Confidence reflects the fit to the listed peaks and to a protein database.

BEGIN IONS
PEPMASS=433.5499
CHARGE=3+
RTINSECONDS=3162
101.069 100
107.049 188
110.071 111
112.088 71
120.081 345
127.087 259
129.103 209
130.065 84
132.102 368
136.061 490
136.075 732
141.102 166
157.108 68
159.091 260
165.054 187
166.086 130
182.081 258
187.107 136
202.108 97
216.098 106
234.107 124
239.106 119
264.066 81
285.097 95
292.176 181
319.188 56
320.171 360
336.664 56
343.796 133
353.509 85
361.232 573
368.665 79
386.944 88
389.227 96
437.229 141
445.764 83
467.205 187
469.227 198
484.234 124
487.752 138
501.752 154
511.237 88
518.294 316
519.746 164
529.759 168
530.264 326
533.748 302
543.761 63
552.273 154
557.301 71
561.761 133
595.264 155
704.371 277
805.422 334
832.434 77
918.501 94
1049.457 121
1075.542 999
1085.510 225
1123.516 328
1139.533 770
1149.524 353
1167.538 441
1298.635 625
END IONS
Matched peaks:
y1	132.102
y4	518.294
y5	704.371
y6	832.434
b2	320.171
b3	467.205
b3^2+	234.107
b4	595.264
b6^2+	469.227
b7^2+	533.748
b8	1167.538
b7-NH3	1049.457
b8-H2O	1149.524
a2	292.176
a8	1139.533
parent	1298.635
imm. Q	101.069
imm. R-NH3	112.088
imm. Y	136.075
imm. W	159.091
Ranking:
1. RYM[Oxidation]QWRETI (prob. 99%)
Modifications: oxidation on M3; Molecular formula: C57H87N17O16S; Matched intensity: 43%; From protein: Inositol-trisphosphate 3-kinase B (ITPKB, P27987); Protein's organism: Homo sapiens; Precursor neutral mass: 1297.628 Da; Order not shown by the fragments: R1-Y2

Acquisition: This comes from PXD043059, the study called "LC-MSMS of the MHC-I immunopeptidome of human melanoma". Biological source: Homo sapiens. The peptides were analyzed without enzymatic digestion. The instrument in this experiment was orbitrap.